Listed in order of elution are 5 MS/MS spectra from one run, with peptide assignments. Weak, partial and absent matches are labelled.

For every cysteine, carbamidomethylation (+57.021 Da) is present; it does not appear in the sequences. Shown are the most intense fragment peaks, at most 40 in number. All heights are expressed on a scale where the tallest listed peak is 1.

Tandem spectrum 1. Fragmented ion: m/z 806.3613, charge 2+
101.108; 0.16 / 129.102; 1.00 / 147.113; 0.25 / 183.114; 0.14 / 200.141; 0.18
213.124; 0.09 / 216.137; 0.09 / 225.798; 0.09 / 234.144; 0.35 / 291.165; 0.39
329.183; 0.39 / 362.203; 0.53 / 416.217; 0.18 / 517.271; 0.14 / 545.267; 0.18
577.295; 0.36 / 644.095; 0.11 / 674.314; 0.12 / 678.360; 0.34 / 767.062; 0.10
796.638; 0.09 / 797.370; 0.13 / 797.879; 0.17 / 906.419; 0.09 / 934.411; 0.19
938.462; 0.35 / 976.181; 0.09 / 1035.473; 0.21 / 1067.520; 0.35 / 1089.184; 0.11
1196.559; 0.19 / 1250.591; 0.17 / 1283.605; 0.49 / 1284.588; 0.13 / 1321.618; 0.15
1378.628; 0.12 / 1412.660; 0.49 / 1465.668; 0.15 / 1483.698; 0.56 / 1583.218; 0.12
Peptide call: KAESEEMETSQAGSK
Chance of being right: 99%
Lower-ranked matches: none close
Theoretical neutral mass: 1610.7094 Da; Precursor mass error: -0.8 ppm; Protein match: Heat shock 70 kDa protein 4 (HSPA4, P34932); Neutral mass: 1610.708 Da
Peak assignments: 101.108 = a(1); 129.102 = y(1)-H2O; 147.113 = y(1); 183.114 = b(2)-NH3; 200.141 = b(2); 216.137 = y(2)-H2O; 234.144 = y(2); 291.165 = y(3); 329.183 = b(3); 362.203 = y(4); 416.217 = b(4); 545.267 = b(5); 577.295 = y(6); 797.370 = parent-H2O^2; 797.879 = parent-H2O^2 13C

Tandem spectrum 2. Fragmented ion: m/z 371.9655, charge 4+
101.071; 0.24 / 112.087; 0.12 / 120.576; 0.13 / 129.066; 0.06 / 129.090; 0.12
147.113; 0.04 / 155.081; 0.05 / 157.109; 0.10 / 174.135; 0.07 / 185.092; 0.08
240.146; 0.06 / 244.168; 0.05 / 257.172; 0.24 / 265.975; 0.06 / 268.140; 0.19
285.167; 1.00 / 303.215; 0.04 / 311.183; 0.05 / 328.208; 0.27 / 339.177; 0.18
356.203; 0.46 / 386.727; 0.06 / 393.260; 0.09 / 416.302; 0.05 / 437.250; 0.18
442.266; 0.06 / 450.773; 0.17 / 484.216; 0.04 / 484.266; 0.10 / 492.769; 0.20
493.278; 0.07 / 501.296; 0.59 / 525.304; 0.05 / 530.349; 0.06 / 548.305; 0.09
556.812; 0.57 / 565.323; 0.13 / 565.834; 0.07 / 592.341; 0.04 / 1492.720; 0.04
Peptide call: RQAQTDRVNLRK
Chance of being right: 99%
Lower-ranked matches: none close
Theoretical neutral mass: 1483.8332 Da; Precursor mass error: -0.2 ppm; Neutral mass: 1483.833 Da
Peak assignments: 101.071 = immonium Q; 112.087 = immonium R-NH3; 147.113 = y(1); 257.172 = a(2); 268.140 = b(2)-NH3; 285.167 = b(2); 303.215 = y(2); 328.208 = a(3); 339.177 = b(3)-NH3; 356.203 = b(3); 393.260 = y(6)^2; 416.302 = y(3); 442.266 = y(7)-NH3^2; 450.773 = y(7)^2; 484.266 = b(4); 501.296 = y(8)^2; 530.349 = y(4); 556.812 = y(9)-NH3^2; 565.323 = y(9)^2; 592.341 = y(10)-NH3^2

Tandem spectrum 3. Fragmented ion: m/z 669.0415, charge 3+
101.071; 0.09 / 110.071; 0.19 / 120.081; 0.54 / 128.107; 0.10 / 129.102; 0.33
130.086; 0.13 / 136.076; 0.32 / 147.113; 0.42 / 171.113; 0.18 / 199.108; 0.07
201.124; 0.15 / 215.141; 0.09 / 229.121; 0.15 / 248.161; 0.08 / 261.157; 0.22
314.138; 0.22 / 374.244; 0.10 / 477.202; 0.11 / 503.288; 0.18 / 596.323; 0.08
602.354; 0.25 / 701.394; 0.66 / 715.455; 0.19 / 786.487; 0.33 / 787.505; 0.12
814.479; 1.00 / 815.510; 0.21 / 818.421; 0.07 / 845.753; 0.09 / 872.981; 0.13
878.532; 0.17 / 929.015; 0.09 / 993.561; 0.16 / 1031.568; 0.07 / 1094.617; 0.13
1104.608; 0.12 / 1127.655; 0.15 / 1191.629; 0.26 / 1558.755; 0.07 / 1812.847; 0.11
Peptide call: SGIRSSLLPTDYLVEINK
Chance of being right: 90%
Lower-ranked matches: none close
Theoretical neutral mass: 2004.0892 Da; Precursor mass error: +6.7 ppm; Protein match: Utrophin (UTRN, P46939); Neutral mass: 2004.103 Da
Peak assignments: 129.102 = y(1)-H2O; 130.086 = y(1)-NH3; 136.076 = immonium Y; 147.113 = y(1); 171.113 = int. GI; 199.108 = int. PT; 201.124 = int. SL; 229.121 = int. VE; 261.157 = y(2); 314.138 = int. PTD; 374.244 = y(3); 477.202 = int. PTDY; 503.288 = y(4); 596.323 = y(10)^2; 602.354 = y(5); 701.394 = b(7); 786.487 = a(8); 814.479 = b(8); 872.981 = b(16)^2; 1191.629 = y(10)

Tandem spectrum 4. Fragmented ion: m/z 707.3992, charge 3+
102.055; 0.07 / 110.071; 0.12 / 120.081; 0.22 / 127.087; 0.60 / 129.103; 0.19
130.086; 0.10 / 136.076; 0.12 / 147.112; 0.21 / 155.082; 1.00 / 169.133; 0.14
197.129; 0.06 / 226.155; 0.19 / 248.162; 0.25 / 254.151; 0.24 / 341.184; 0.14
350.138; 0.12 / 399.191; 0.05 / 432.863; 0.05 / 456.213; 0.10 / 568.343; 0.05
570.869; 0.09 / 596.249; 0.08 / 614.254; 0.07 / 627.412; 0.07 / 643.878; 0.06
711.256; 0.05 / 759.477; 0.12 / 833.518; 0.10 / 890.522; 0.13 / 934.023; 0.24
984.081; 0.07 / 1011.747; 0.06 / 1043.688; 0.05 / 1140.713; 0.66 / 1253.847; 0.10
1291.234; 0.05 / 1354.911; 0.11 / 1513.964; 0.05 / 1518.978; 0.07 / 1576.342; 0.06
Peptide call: GPVSDFYTLPVGIRTVAVTK
Chance of being right: 90%
Lower-ranked matches: none close
Theoretical neutral mass: 2119.1677 Da; Precursor mass error: +3.8 ppm; Protein match: Beta-glucuronidase (GUSB, P08236); Neutral mass: 2119.176 Da
Peak assignments: 120.081 = immonium F; 127.087 = a(2); 129.103 = y(1)-H2O; 130.086 = y(1)-NH3; 136.076 = immonium Y; 147.112 = y(1); 155.082 = b(2); 169.133 = int. PV-CO; 197.129 = int. PV; 226.155 = a(3); 248.162 = y(2); 254.151 = b(3); 341.184 = b(4); 350.138 = int. SDF; 399.191 = int. PVSD; 456.213 = b(5); 934.023 = y(17)^2; 1140.713 = y(11)

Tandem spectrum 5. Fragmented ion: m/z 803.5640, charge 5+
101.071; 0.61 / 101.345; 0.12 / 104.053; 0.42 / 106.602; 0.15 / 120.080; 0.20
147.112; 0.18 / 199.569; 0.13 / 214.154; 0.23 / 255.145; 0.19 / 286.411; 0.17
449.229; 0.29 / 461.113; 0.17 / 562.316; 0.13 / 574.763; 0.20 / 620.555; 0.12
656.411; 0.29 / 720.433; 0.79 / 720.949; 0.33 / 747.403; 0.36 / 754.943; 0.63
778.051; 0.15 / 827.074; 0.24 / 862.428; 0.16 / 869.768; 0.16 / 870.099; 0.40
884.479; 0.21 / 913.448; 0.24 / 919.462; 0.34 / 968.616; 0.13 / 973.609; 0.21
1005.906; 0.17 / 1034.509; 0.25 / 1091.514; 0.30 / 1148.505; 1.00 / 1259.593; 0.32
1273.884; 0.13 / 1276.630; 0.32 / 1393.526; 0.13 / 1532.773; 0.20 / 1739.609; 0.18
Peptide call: EAELRRMQEM[Oxidation]IARMQAQMQMQMQGGDGDGGALGHHV
Chance of being right: 15%
Lower-ranked matches: EAELRRMQEMIARMQAQM[Oxidation]QMQMQGGDGDGGALGHHV (confidence 10%); EAELRRMQEMIARM[Oxidation]QAQMQMQMQGGDGDGGALGHHV (confidence 10%); EAELRRMQEMIARMQAQMQM[Oxidation]QMQGGDGDGGALGHHV (confidence 10%)
Neutral mass: 4012.784 Da
Peak assignments for the leading candidate: 101.071 = immonium Q; 104.053 = immonium M; 255.145 = y(2); 449.229 = y(4); 562.316 = y(5); 574.763 = y(13)^2; 747.403 = y(8); 827.074 = b(20)^3; 862.428 = y(9); 913.448 = b(22)^3; 919.462 = y(10); 1091.514 = y(12); 1148.505 = y(13)

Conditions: organism=Homo sapiens. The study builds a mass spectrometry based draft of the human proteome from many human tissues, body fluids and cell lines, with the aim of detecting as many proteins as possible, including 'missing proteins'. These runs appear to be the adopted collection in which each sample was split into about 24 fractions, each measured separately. The spectra were recorded with HCD fragmentation.